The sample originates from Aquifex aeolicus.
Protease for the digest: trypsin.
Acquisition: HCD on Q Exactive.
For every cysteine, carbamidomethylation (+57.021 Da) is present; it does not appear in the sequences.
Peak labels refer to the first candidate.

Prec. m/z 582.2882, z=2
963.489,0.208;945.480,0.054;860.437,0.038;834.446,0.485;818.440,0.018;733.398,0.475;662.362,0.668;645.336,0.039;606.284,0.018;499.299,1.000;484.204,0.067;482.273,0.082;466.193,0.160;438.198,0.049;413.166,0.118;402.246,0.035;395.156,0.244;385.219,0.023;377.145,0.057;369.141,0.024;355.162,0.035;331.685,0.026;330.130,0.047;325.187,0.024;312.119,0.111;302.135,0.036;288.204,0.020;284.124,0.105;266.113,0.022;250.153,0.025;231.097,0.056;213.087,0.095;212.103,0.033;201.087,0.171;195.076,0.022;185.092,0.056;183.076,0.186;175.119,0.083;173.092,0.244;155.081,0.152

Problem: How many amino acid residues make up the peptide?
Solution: It has 10 residues.

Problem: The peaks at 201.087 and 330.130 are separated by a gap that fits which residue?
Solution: The residue mass of glutamate (E) is 129.043, which matches the gap of 129.043.

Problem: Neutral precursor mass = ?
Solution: Using (m/z − 1.00728) × 2, the mass is 1162.562 Da.

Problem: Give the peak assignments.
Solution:
ion	m/z
a2	173.09
y1	175.12
b2-H2O	183.08
b2	201.09
int PN	212.10
int ET-H2O	213.09
int ET	231.10
y2	288.20
a3	302.14
b3-H2O	312.12
int PNI	325.19
b3	330.13
y5²⁺	331.69
y3-NH3	385.22
y3	402.25
b4-H2O	413.17
y4-NH3	482.27
b5-H2O	484.20
y4	499.30
y5-NH3	645.34
y5	662.36
y6	733.40
y7	834.45
y8-H2O	945.48
y8	963.49

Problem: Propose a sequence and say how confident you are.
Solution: EAETAYPNIR - 99%

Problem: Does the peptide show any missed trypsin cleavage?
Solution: No site was missed.